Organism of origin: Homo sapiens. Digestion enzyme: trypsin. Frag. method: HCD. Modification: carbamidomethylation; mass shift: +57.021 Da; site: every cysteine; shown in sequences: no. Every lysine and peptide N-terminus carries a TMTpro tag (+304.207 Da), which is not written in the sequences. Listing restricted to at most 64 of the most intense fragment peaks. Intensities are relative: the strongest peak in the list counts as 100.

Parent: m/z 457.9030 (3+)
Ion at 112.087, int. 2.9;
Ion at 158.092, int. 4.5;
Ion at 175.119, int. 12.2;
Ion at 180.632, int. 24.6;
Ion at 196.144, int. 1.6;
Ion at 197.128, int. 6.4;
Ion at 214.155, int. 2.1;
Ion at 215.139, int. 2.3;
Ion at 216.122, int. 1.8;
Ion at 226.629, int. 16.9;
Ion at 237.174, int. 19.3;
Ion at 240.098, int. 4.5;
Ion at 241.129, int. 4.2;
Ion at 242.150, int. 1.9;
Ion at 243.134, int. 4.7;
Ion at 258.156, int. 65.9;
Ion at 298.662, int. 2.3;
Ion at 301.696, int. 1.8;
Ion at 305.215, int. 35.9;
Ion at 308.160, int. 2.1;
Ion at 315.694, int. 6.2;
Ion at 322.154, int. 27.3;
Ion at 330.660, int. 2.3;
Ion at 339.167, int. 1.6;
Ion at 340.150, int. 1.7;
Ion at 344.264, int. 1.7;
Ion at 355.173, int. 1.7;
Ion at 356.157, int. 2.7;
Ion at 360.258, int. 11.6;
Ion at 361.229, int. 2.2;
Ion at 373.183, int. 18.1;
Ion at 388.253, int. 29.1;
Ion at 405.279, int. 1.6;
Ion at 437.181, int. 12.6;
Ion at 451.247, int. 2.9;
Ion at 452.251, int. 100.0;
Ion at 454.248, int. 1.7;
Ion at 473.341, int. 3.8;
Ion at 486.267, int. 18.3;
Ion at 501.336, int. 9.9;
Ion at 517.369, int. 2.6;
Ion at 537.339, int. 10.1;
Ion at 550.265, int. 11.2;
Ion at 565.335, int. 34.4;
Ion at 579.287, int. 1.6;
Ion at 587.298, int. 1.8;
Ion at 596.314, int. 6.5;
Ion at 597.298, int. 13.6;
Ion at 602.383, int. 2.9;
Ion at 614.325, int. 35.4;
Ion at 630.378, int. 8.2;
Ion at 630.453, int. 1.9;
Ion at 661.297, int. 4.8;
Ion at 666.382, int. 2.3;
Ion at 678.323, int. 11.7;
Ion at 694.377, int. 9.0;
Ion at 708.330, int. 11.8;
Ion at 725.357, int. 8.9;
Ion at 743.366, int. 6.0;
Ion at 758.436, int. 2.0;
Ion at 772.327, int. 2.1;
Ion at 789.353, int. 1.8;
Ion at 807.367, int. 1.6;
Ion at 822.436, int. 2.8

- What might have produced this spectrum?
  #1 M[Oxidation]LEQLDM[Oxidation]R 99%

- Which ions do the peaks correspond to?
  - 112.087: imm(R-17)
- 158.092: y1-17
- 175.119: y1
- 258.156: y2-64
- 305.215: tag ion
- 322.154: y2
- 330.660: y5-18^2+
- 373.183: y3-64
- 437.181: y3
- 452.251: b1
- 486.267: y4-64
- 501.336: b2-64
- 537.339: a2
- 550.265: y4
- 565.335: b2
- 614.325: y5-64
- 630.378: b3-64
- 661.297: y5-17
- 666.382: a3
- 678.323: y5
- 694.377: b3
- 743.366: y6-64
- 758.436: b4-64
- 789.353: y6-18
- 807.367: y6
- 822.436: b4

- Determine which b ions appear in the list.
  b1, b2, b3 and b4.

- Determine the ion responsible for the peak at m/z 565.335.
  m/z 565.335 is due to b2, that is, the first 2 residues (ML), charge 1+.